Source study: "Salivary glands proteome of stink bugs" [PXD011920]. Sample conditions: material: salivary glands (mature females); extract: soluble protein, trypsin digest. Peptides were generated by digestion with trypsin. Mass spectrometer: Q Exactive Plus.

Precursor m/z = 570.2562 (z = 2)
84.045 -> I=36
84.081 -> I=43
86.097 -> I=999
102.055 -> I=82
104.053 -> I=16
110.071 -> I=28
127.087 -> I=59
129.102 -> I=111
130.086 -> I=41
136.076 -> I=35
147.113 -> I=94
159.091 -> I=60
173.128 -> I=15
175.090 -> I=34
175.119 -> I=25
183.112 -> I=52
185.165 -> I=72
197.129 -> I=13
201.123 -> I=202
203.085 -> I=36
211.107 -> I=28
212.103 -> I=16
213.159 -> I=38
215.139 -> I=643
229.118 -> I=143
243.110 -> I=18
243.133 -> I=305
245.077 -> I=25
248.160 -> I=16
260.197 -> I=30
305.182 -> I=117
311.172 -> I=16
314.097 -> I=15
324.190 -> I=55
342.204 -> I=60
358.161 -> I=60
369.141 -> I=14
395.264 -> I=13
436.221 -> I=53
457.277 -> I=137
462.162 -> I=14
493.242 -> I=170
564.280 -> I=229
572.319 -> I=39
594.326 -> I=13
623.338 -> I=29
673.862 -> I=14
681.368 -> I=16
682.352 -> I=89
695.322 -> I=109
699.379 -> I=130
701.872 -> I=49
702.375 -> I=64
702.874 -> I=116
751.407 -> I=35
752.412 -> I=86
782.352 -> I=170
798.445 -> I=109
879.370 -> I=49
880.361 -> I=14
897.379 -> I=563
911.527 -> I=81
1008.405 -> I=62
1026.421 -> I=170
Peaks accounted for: y1 +K (147.11) | y2 +T (248.16) | y3 +G (305.18) | y4 +M (436.22) | y5 +G (493.24) | y6 +A (564.28) | y7 +M (695.32) | y8 +S (782.35) | y9 +D (897.38) | y10 +E (1026.42) | b2 +LE (243.13) | b3 +D (358.16) | y1-H2O (129.10) | y1-NH3 (130.09) | y9-H2O (879.37) | y10-H2O (1008.41) | a2 (215.14) | internal MA-CO (175.09) | internal MA (203.09) | internal ED (245.08) | immonium E-H2O (84.05) | immonium K-NH3 (84.08) | immonium L/I (86.10) | immonium E (102.06) | immonium M (104.05)
Proposed sequence: LEDSMAGMGTK (confidence 0.99)
Mods: none | Chemical formula: C45H78N12O18S2 | Calculated monoisotopic mass: 1138.4998 Da | Observed mass: 1138.498 Da